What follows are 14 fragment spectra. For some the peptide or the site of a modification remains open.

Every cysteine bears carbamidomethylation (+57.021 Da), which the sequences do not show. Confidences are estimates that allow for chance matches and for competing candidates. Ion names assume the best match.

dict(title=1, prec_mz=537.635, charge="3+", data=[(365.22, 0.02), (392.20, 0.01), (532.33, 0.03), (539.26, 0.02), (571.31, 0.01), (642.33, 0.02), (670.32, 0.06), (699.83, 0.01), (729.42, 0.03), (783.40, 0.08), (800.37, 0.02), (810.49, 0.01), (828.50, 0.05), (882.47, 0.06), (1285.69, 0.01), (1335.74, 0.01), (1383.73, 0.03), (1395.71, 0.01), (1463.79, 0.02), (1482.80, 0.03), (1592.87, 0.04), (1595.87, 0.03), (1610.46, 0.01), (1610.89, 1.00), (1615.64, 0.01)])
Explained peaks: 670.32 y6, 783.40 y7 +L, 392.20 y7^2+, 882.47 y8 +V, 1383.73 y11 +TWK(hib), 1482.80 y12 +V, 729.42 b5, 365.22 b5^2+, 828.50 b6 +V, 1335.74 b11, 810.49 b6-18, 1610.89 prec
Candidate sequences:
* KVTWK(hib)VLEGHAEK [likely, 80%]
* K(hib)VTWKVLEGHAEK [unlikely, 5%]
* other [unlikely, 15%]
Organism: Mus musculus

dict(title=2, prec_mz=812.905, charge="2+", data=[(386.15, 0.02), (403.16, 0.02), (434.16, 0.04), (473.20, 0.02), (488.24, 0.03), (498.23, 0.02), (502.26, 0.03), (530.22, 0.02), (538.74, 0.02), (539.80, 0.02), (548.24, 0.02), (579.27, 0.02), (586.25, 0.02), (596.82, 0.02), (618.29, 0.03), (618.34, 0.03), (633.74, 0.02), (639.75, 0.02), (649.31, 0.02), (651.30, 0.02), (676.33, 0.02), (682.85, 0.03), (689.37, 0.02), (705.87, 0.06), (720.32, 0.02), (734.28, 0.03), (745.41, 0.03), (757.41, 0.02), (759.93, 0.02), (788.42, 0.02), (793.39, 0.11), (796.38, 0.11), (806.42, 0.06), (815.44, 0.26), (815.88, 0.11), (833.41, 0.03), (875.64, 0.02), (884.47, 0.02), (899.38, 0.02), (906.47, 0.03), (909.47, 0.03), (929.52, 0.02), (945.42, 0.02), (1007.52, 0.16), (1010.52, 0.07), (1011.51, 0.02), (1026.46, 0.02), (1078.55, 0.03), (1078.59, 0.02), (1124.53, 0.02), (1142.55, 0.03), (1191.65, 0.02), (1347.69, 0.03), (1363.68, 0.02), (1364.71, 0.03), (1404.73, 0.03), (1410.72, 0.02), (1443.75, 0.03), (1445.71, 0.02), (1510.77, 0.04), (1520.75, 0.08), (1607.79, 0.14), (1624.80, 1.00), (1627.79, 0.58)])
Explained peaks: 579.27 y5, 793.39 y6 +K(hib), 906.47 y7 +I, 1007.52 y8 +T, 1078.55 y9 +A, 539.80 y9^2+, 1191.65 y10 +L, 1363.68 y12 +GD, 1510.77 y13 +F, 434.16 b4, 618.29 b6 +LA, 530.22 b5-17, 1624.80 prec
Candidate sequences:
* NFGDLATIK(hib)SESEK [unlikely, 20%]
* NFGDLATIKSESEK(hib) [unlikely, 15%]
* other [likely, 65%]

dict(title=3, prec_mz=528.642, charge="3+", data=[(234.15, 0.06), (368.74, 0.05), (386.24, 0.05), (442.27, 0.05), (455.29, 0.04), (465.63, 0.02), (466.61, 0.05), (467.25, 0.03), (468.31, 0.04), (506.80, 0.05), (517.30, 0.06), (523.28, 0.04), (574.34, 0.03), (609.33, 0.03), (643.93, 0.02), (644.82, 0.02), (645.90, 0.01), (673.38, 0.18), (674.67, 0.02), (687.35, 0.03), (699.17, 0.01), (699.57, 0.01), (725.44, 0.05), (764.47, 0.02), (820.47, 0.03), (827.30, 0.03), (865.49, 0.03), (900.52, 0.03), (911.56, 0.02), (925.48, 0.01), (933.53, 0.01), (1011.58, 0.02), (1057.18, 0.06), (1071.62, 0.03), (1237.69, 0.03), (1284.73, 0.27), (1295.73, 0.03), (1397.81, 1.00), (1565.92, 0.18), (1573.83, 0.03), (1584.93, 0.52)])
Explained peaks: 234.15 y2 +SK, 673.38 y7, 820.47 y8 +F, 933.53 y9 +L, 1284.73 y11 +K(hib)H, 1397.81 y12 +I, 466.61 y12^3+, 764.47 b6, 506.80 b8^2+ +FT, 1237.69 b11 +GPA
Candidate sequences:
* SVIK(hib)HLFTGPALSK [probable, 90%]
Calculated mass: 1582.9083 Da
Organism: Mus musculus

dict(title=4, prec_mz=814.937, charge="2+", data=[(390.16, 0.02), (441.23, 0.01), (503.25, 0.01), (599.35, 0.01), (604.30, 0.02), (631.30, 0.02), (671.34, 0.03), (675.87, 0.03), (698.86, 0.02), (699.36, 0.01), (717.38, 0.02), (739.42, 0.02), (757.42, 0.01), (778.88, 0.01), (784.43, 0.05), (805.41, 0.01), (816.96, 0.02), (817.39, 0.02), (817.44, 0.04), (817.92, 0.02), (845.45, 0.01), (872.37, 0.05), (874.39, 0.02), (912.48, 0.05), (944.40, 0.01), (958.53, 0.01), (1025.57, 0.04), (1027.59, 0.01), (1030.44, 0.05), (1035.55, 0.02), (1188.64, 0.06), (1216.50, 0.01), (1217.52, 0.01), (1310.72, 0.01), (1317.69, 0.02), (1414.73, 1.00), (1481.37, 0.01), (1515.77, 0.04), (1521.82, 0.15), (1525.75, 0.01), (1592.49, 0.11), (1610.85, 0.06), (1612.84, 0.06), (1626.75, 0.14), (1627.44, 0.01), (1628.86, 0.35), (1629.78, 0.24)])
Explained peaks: 671.34 y4, 784.43 y5 +L, 912.48 y6 +Q, 1025.57 y7 +L, 1188.64 y8 +Y, 1317.69 y9 +E, 1414.73 y10 +P, 1515.77 y11 +T, 441.23 b4, 604.30 b5 +Y, 717.38 b6 +L, 845.45 b7 +Q, 958.53 b8 +L, 698.86 y10-18^2+, 699.36 y10-17^2+, 1628.86 prec, 503.25 int(PEYL), 631.30 int(PEYLQ)
Candidate sequences:
* LTPEYLQLM(ox)K(hib)YK [likely, 80%]
* LTPEYLQLM(ox)KYK(hib) [unlikely, 10%]
Organism: Mus musculus

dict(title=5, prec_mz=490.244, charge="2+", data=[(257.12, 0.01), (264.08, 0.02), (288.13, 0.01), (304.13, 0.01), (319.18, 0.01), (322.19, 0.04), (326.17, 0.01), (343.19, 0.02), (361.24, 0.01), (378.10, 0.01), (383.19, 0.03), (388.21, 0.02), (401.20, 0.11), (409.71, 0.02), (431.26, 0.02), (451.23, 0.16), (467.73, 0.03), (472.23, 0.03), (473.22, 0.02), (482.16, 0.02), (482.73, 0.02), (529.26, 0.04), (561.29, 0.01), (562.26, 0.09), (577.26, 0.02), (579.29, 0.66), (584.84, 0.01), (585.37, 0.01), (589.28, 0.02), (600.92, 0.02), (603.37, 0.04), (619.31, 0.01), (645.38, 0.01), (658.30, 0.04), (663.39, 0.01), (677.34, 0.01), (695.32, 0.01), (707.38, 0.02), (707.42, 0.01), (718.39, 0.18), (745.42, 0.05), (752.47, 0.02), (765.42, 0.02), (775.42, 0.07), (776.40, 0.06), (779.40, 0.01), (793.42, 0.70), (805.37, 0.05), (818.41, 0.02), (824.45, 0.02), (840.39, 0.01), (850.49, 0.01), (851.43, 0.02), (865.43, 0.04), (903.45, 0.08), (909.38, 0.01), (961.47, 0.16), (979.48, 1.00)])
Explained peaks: 322.19 y2 +FR, 451.23 y3 +E, 579.29 y4 +Q, 793.42 y5 +K(hib), 401.20 b3 +GEK(hib), 529.26 b4 +Q, 658.30 b5 +E, 805.37 b6 +F, 562.26 y4-17, 776.40 y5-17, 388.21 y5-18^2+, 383.19 b3-18, 979.48 prec, 343.19 int(K(hib)Q), 619.31 int(K(hib)QEF)
Candidate sequences:
* GEK(hib)QEFR [probable, 90%]
Calculated mass: 978.4771 Da
Organism: Mus musculus

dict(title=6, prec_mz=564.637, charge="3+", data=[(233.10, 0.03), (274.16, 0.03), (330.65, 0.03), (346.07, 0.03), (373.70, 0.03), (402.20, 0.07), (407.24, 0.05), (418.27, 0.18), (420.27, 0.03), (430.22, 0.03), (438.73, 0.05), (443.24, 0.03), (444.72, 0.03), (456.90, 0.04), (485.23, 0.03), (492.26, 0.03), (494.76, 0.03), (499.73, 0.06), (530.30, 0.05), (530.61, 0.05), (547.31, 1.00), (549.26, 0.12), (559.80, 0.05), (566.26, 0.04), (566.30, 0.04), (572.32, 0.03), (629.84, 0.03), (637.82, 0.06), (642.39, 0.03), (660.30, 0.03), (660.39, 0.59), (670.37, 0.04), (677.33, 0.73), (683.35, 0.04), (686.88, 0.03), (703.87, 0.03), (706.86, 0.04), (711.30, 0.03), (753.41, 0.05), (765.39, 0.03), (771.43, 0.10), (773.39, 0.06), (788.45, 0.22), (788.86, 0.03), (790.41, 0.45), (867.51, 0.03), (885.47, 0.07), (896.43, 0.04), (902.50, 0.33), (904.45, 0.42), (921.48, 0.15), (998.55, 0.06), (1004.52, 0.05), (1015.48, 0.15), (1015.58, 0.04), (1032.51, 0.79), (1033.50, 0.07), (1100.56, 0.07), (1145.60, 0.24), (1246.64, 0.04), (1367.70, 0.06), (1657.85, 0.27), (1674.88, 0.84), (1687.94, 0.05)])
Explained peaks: 418.27 y3 +GK(hib)K, 547.31 y4 +E, 274.16 y4^2+, 660.39 y5 +L, 788.45 y6 +Q, 902.50 y7 +N, 1015.58 y8 +L, 572.32 y9^2+ +Q, 402.20 b4, 549.26 b5 +F, 677.33 b6 +Q, 790.41 b7 +L, 904.45 b8 +N, 1032.51 b9 +Q, 1145.60 b10 +L, 637.82 b11^2+ +E, 773.39 b13^2+ +GK(hib), 642.39 y5-18, 771.43 y6-17, 885.47 y7-17, 443.24 y7-17^2+, 998.55 y8-17, 660.30 b6-17, 1015.48 b9-17, 1004.52 a9
Candidate sequences:
* KGTDFQLNQLEGK(hib)K [probable, 90%]
Calculated mass: 1690.8890 Da

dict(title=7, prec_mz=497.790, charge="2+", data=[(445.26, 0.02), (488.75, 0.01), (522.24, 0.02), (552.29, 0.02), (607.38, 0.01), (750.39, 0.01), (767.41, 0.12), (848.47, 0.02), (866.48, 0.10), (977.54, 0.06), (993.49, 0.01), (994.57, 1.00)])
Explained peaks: 607.38 y4, 767.41 y5 +C, 866.48 y6 +V, 848.47 b6, 750.39 y5-17, 994.57 prec
Candidate sequences:
* KVCFK(hib)VK [likely, 80%]
* other [unlikely, 20%]

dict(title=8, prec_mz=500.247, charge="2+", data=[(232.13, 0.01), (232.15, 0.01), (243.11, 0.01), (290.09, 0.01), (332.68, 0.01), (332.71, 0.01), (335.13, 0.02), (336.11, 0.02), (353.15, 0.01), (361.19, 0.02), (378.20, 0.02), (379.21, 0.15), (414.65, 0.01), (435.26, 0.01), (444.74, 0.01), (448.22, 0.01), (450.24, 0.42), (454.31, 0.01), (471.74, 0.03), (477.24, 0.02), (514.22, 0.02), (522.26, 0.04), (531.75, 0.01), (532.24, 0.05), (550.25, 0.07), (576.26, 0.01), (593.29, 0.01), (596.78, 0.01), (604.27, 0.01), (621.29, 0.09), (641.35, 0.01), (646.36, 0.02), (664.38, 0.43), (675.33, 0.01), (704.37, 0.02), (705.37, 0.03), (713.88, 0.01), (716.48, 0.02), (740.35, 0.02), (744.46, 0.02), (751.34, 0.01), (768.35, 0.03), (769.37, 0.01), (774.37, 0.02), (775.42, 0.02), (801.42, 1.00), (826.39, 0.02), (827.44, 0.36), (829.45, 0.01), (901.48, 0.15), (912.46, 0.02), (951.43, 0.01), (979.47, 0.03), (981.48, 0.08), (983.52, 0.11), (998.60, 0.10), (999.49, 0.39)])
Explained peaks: 379.21 y3 +FGR, 450.24 y4 +A, 664.38 y5 +K(hib), 827.44 y6 +Y, 471.74 y7^2+ +D, 336.11 b3 +GDY, 550.25 b4 +K(hib), 621.29 b5 +A, 768.35 b6 +F, 361.19 y3-18, 532.24 b4-18, 593.29 a5, 740.35 a6, 378.20 int(YK(hib))
Candidate sequences:
* GDYK(hib)AFGR [probable, 90%]
Calculated mass: 998.4821 Da
Organism: Mus musculus

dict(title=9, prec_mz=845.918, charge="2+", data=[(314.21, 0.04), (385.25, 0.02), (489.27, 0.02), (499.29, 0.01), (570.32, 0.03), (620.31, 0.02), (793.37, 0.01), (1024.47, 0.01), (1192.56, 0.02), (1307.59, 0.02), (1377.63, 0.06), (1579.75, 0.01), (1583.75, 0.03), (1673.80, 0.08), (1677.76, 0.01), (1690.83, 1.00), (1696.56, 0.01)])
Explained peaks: 489.27 y4, 620.31 y5 +M, 1192.56 y11, 1377.63 y13 +AN, 314.21 b2 +IK(lac), 385.25 b3 +A, 499.29 b4 +N, 570.32 b5 +A, 1690.83 prec
Candidate sequences:
* IK(lac)ANAGEESVMNLDK [possible, 40%]
* other [possible, 60%]

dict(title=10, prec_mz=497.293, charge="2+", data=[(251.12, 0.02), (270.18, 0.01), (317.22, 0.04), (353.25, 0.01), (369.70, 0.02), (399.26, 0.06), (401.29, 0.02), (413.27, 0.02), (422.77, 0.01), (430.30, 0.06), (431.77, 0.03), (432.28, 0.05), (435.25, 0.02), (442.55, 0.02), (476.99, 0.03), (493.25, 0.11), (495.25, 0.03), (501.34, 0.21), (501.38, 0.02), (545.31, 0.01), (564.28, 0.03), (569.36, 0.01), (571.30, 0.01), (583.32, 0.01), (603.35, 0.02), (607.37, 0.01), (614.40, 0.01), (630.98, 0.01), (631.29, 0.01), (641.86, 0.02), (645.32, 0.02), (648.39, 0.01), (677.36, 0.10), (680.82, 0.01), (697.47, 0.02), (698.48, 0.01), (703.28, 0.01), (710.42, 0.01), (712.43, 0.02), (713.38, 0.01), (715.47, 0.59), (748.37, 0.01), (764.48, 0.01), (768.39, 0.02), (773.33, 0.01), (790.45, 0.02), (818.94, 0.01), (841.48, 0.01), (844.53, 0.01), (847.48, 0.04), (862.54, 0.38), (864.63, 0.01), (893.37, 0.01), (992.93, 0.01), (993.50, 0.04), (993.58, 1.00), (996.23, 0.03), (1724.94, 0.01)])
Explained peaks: 317.22 y3 +IGK, 430.30 y4 +L, 501.34 y5 +A, 715.47 y6 +K(hib), 862.54 y7 +F, 431.77 y7^2+, 493.25 b3 +MFK(hib), 564.28 b4 +A, 677.36 b5 +L, 790.45 b6 +I, 847.48 b7 +G, 251.12 a2, 993.58 prec, 399.26 int(K(hib)AL)
Candidate sequences:
* MFK(hib)ALIGK [probable, 90%]
Calculated mass: 992.5729 Da
Organism: Mus musculus

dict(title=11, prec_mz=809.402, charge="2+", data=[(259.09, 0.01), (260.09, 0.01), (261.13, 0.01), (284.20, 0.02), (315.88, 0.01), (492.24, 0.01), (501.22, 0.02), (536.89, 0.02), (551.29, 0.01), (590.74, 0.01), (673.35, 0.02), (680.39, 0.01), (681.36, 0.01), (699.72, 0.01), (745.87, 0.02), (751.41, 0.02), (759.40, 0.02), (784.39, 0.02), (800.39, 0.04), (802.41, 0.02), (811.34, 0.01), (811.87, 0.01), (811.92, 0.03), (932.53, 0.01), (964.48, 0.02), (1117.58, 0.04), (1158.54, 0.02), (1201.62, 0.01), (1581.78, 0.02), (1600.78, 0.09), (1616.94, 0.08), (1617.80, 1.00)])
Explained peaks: 802.41 y6, 1117.58 y8 +TK(hib), 259.09 b2 +EE, 501.22 b4 +LE, 800.39 prec-18^2+, 1617.80 prec
Candidate sequences:
* EELETK(hib)FGHWQK [unlikely, 35%]
* other [likely, 65%]

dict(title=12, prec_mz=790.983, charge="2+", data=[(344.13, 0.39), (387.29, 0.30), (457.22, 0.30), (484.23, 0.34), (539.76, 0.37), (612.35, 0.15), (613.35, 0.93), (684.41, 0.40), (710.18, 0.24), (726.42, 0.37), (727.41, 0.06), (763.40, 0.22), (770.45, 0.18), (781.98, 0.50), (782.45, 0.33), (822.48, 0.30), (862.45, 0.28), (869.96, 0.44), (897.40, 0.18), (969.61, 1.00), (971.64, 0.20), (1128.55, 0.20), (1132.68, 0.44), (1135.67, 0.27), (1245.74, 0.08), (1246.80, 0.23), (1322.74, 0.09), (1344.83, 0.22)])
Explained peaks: 969.61 y8, 1132.68 y9 +Y, 1245.74 y10 +L, 1344.83 y11 +V, 612.35 b5, 822.48 b7 +PL, 781.98 prec-18^2+
Candidate sequences:
* HVVLYPLVAK(hib)SLR [possible, 40%]
* other [possible, 60%]

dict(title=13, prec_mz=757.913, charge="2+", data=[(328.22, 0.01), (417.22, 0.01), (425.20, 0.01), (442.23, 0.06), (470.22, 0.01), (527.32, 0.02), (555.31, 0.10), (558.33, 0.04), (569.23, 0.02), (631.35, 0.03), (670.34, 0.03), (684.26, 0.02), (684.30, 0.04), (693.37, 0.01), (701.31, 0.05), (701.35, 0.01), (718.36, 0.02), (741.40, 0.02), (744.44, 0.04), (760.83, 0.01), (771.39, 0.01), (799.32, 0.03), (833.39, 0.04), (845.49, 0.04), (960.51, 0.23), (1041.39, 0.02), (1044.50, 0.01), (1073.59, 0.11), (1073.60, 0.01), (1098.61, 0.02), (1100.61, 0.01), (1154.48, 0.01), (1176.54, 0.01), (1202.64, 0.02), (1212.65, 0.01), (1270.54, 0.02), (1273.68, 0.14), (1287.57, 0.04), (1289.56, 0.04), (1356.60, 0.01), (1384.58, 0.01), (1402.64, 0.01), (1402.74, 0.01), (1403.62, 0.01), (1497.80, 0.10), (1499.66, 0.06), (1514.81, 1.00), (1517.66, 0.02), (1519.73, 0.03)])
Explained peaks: 417.22 y3 +NQR, 631.35 y4 +K(hib), 744.44 y5 +L, 845.49 y6 +T, 960.51 y7 +D, 1073.59 y8 +I, 1202.64 y9 +E, 1273.68 y10 +A, 442.23 b4, 555.31 b5 +I, 670.34 b6 +D, 771.39 b7 +T, 1098.61 b9 +LK(hib), 1212.65 b10 +N, 425.20 b4-17, 527.32 a5, 1514.81 prec
Candidate sequences:
* LQAEIDTLK(hib)NQR [probable, 90%]
Calculated mass: 1513.8100 Da
Organism: Mus musculus

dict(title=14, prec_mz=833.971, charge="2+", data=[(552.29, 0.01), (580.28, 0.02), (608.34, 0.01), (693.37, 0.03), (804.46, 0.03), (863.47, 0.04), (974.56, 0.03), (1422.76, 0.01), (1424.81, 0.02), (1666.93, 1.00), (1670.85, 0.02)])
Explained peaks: 608.34 y5, 804.46 y7 +PV, 974.56 y9 +GL, 1424.81 y12 +K(lac)HL, 580.28 b5, 693.37 b6 +L, 863.47 b8 +GL, 552.29 a5, 1666.93 prec
Candidate sequences:
* GGQK(lac)HLGLPVFNTVK [possible, 40%]
* other [possible, 60%]

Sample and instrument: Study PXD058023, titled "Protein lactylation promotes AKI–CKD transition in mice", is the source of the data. Sample species: Mus musculus. For digestion, trypsin was used. Run on timsTOF Pro. Fragment peaks have been charge-reduced to 1+ wherever their charge could be determined.